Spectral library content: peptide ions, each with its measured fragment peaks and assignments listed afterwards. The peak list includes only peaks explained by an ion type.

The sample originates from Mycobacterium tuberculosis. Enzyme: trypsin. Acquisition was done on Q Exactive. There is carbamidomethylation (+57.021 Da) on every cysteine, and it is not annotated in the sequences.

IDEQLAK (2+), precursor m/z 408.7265
(129.103;61) (y1-H2O)
(130.086;33) (y1-NH3)
(147.113;49) (y1)
(201.123;38) (a2)
(218.148;49) (y2)
(229.119;22) (b2)
(331.232;34) (y3)
(373.138;70) (int DEQ)
(442.264;19) (y4-NH3)
(588.333;34) (y5)
(703.369;100) (y6)
Assignment confidence: high

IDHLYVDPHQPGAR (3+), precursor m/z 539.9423
(110.071;100) (imm(H))
(136.075;85) (imm(Y))
(158.092;16) (y1-NH3)
(175.118;100) (y1)
(303.179;15) (y3)
(333.176;15) (y6++)
(363.181;36) (int PHQ)
(366.182;55) (b3)
(400.227;88) (y4)
(479.262;24) (b4)
(511.261;21) (y5-NH3)
(528.290;54) (y5)
Assignment confidence: high

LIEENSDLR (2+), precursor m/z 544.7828
(175.118;38) (y1)
(199.180;100) (a2)
(227.177;28) (b2)
(288.200;61) (y2)
(599.300;19) (b5)
(604.308;20) (y5)
(862.391;68) (y7)
Assignment confidence: high